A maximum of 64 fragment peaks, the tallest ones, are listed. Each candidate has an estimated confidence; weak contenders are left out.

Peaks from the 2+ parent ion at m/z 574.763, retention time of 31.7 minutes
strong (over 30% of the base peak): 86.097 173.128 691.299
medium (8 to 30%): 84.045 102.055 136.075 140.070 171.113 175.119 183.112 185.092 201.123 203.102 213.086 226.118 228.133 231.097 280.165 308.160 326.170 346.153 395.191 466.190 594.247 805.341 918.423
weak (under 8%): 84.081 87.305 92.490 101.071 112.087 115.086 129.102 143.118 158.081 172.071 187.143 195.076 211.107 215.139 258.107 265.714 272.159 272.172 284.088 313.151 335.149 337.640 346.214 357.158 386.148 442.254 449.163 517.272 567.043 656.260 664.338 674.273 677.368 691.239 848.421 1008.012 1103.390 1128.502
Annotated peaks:
m/z 175.119: y1
m/z 335.149: y2
m/z 466.190: y3
m/z 594.247: y4
m/z 691.299: y5
m/z 346.153: y5^2+
m/z 805.341: y6
m/z 918.423: y7
m/z 231.097: b2
m/z 449.163: y3-NH3
m/z 674.273: y5-NH3
m/z 337.640: y5-NH3^2+
m/z 213.086: b2-H2O
m/z 326.170: b3-H2O
m/z 102.055: a1
m/z 203.102: a2
m/z 187.143: internal TL-CO
m/z 215.139: internal TL
m/z 226.118: internal PQ
m/z 228.133: internal LN
m/z 357.158: internal PQM
m/z 84.045: E-H2O immonium
m/z 86.097: L/I immonium
m/z 101.071: Q immonium
m/z 112.087: R-NH3 immonium
Possible peptides:
1) ETLNPQMC(cam)R	99%
Mods: carbamidomethylation on C8; Backbone bonds with an ion: 7 of 8; Source protein: Uncharacterized protein (LOC115574503, A0A671X3S2); Precursor neutral mass: 1147.511 Da

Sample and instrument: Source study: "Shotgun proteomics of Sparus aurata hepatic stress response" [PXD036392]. Source organism: Sparus aurata. The sample: material: liver; trial: hypoxia; time: 48 h. Cleaved with trypsin. Note that the instrument was Q Exactive.